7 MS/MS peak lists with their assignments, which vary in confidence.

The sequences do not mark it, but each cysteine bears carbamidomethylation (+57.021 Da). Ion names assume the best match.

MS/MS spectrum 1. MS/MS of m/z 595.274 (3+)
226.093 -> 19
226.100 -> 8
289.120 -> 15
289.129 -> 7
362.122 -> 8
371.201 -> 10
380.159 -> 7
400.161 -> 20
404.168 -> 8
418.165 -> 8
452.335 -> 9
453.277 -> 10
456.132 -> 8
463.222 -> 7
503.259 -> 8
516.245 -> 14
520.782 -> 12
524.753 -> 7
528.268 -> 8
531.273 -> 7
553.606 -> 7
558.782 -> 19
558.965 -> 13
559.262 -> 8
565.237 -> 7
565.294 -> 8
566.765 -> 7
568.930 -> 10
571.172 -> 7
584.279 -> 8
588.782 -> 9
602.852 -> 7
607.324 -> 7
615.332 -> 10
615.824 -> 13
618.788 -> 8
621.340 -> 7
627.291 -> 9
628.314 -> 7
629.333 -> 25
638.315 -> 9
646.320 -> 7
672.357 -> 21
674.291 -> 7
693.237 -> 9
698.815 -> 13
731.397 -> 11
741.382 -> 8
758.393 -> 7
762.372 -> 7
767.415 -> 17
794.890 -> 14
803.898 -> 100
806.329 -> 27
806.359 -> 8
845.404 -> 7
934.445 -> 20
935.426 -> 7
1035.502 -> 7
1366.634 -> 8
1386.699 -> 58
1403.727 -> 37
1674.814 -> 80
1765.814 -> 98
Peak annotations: no assignments
Top candidate: unassigned

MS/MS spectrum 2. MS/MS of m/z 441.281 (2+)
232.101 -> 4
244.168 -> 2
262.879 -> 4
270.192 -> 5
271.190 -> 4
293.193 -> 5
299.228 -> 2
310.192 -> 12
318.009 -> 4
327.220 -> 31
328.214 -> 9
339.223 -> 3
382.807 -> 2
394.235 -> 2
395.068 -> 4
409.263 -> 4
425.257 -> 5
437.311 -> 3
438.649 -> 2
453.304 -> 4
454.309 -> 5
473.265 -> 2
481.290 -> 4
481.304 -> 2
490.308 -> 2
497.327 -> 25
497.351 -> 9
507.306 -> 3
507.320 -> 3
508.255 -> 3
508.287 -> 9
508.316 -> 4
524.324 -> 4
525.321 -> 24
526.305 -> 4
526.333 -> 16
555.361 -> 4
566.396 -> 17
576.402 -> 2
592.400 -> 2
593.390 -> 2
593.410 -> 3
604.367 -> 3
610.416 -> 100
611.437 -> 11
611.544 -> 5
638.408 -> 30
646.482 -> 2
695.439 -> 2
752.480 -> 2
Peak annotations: no assignments
Top candidate: none found

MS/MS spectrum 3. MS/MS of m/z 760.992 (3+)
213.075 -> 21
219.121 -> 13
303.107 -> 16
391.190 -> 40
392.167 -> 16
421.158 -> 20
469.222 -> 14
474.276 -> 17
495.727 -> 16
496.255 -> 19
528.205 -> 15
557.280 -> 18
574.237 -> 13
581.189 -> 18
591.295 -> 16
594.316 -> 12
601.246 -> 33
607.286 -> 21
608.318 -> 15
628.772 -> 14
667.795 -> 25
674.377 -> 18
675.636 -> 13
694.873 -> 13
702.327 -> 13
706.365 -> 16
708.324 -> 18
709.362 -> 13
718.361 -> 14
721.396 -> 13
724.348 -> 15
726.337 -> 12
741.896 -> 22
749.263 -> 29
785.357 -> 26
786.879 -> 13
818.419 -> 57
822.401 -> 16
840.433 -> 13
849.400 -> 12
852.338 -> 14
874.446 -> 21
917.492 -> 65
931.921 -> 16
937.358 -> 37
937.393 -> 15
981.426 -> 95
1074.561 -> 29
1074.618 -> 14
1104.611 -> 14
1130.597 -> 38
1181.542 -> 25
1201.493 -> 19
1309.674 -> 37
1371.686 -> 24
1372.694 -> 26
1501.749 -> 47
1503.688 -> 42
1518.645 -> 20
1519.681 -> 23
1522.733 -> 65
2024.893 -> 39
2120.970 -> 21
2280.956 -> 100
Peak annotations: y(5) 607.286, y(6) 706.365, y(8) 981.426, y(10) 1181.542, y(18) 2120.970, b(3) 421.158, b(4) 581.189, b(8) 937.358, b(10) 1201.493, parent 2280.956
Top candidate: CPYCEGLGYTVCDVCDGKK
Confidence: 90%
Lower-ranked matches: none close
Calculated mass: 2279.9319 Da

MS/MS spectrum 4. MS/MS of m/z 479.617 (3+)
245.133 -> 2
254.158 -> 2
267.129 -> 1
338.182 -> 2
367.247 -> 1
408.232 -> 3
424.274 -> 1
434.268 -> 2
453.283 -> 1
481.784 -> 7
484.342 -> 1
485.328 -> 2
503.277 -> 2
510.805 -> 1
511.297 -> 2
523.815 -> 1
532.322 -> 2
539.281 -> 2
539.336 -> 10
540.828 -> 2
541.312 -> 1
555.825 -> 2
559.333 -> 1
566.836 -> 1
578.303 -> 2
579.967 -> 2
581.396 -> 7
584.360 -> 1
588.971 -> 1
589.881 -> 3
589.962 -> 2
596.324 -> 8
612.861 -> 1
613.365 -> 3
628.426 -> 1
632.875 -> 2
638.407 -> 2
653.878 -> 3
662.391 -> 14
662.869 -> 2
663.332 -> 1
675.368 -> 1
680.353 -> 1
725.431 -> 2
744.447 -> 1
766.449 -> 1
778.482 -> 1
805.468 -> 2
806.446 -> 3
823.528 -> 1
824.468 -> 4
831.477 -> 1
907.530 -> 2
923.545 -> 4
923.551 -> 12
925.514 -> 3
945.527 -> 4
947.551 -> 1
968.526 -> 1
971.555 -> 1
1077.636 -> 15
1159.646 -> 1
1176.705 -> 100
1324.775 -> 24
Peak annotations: no assignments
Top candidate: no reliable match

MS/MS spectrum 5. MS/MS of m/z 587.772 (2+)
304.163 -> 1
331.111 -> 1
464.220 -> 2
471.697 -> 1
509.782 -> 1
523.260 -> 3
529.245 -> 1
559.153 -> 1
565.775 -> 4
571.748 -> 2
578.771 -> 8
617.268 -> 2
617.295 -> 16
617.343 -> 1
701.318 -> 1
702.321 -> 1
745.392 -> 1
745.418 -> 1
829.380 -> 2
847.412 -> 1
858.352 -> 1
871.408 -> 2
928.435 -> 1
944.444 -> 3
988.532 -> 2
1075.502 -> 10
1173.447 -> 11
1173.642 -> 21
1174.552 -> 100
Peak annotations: no assignments
Top candidate: none found

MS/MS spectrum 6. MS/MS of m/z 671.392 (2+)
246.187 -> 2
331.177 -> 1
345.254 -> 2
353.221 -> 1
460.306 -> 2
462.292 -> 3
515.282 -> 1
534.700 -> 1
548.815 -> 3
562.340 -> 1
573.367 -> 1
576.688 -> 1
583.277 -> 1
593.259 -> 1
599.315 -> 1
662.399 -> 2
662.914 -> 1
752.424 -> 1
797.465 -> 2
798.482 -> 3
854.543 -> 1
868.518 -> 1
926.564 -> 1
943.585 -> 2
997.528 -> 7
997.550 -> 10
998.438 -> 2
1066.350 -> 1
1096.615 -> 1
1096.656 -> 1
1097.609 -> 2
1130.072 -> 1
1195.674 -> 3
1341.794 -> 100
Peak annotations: y(2) 246.187, y(3) 345.254, y(5) 573.367, b(9) 997.550, b(10) 1096.615, b(10) 2+ 548.815, b(11) 1195.674, parent-H2O 2+ 662.399, parent 1341.794
Top candidate: EAVVDRVLDVVK
Confidence: 85%
Lower-ranked matches: none close
Calculated mass: 1340.7664 Da

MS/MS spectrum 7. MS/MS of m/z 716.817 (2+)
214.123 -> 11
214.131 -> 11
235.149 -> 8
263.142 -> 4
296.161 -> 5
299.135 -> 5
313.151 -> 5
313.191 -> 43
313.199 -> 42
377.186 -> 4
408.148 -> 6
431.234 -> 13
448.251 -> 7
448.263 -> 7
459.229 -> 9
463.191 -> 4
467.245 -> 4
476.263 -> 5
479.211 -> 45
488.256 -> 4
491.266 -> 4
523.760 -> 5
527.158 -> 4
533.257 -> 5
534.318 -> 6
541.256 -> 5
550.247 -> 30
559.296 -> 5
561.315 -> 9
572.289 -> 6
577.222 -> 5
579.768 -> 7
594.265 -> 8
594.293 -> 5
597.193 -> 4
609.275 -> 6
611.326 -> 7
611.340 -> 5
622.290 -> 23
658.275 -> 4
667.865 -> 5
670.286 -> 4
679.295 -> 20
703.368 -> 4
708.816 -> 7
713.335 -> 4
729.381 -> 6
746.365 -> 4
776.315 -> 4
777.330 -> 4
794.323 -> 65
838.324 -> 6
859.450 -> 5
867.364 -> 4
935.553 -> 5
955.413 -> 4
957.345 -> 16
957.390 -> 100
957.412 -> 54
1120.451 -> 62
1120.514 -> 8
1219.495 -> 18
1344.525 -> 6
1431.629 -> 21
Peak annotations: no assignments
Top candidate: unknown

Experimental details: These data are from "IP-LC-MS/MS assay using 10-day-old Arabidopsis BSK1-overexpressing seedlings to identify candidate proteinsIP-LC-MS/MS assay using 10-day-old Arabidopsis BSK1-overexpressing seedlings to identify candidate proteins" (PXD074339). The material is from Arabidopsis thaliana. The protease used was trypsin. Precursors were fragmented using CID; instrument: timsTOF Pro.